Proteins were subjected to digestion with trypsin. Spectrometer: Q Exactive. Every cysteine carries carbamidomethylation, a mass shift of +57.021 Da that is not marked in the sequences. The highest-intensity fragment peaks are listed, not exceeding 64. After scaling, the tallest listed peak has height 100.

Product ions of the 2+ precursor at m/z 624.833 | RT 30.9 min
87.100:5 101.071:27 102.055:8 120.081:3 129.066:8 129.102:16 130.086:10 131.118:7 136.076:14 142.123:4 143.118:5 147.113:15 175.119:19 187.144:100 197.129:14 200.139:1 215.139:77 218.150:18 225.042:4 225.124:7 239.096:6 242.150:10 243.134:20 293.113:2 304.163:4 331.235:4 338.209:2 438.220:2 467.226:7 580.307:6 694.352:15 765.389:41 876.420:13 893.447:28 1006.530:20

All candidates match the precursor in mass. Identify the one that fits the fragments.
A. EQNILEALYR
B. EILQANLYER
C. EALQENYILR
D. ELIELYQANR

Chosen: B (EILQANLYER). Ion matches (b and y): 1 for A, 9 for B, 1 for C and 4 for D.

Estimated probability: 0.99
Peaks accounted for:
101.071 imm Q
102.055 a1
136.076 imm Y
175.119 y1
215.139 a2
225.124 b2-H2O
242.150 internal LQ
243.134 b2
293.113 internal YE
304.163 y2
338.209 b3-H2O
438.220 y7-H2O++
467.226 y3
580.307 y4
694.352 y5
765.389 y6
876.420 y7-NH3
893.447 y7
1006.530 y8